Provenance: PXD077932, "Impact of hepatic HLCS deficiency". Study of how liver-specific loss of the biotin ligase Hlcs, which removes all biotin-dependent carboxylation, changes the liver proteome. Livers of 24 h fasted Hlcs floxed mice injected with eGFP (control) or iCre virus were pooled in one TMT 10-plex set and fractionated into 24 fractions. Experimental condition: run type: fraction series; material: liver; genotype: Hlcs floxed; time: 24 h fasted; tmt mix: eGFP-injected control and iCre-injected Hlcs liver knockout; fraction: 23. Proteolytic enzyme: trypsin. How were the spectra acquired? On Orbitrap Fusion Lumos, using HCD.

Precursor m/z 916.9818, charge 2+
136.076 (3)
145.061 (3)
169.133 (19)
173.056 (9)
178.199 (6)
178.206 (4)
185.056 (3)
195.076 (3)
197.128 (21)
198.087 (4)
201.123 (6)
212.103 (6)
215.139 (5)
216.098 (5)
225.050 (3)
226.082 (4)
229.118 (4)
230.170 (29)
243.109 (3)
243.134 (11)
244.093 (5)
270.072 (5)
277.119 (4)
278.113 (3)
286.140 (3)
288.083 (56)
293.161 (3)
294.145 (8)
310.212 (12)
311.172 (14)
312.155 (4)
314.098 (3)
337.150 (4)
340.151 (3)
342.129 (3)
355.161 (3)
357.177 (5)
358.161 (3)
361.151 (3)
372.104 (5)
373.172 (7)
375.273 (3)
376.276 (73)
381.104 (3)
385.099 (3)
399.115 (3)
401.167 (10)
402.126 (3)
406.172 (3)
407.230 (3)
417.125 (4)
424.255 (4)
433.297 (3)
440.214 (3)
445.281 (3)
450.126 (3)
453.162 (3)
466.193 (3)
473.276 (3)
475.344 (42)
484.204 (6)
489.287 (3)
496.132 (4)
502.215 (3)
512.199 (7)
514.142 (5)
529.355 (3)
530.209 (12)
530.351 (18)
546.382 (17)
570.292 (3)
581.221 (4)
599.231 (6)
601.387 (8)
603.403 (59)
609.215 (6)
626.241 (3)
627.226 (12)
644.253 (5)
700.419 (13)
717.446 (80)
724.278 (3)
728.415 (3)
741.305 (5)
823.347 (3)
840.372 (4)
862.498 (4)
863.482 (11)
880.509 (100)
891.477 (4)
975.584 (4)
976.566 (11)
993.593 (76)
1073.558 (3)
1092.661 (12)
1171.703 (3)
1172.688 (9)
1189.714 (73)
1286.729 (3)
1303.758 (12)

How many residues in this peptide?
15 residues.

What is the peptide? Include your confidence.
DGDLENPVLYNGAVK[TMT6plex] (0.99)

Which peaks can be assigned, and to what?
* 136.076 = imm. Y
* 145.061 = a2
* 169.133 = PV-CO internal
* 173.056 = b2
* 197.128 = PV internal
* 201.123 = DL-CO internal
* 212.103 = NP internal
* 215.139 = LE-CO internal
* 216.098 = EN-CO internal
* 226.082 = EN-H2O internal
* 229.118 = DL internal
* 230.170 = whole tag
* 243.109 = NGA internal
* 243.134 = LE internal
* 244.093 = EN internal
* 270.072 = b3-H2O
* 278.113 = YN internal
* 286.140 = GDL internal
* 288.083 = b3
* 310.212 = PVL internal
* 311.172 = NPV internal
* 340.151 = DLE-H2O internal
* 357.177 = LEN internal
* 358.161 = DLE internal
* 373.172 = a4
* 376.276 = y1
* 401.167 = b4
* 406.172 = YNGA internal
* 424.255 = NPVL internal
* 440.214 = ENPV internal
* 473.276 = PVLY internal
* 475.344 = y2
* 502.215 = a5
* 512.199 = b5-H2O
* 529.355 = y3-NH3
* 530.209 = b5
* 546.382 = y3
* 603.403 = y4
* 626.241 = b6-H2O
* 627.226 = b6-NH3
* 644.253 = b6
* 700.419 = y5-NH3
* 717.446 = y5
* 724.278 = b7-NH3
* 741.305 = b7
* 823.347 = b8-NH3
* 840.372 = b8
* 863.482 = y6-NH3
* 880.509 = y6
* 976.566 = y7-NH3
* 993.593 = y7
* 1092.661 = y8
* 1172.688 = y9-NH3
* 1189.714 = y9
* 1286.729 = y10-NH3
* 1303.758 = y10

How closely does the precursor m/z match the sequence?
theoretical_mz=916.9832; error=-1.5 ppm.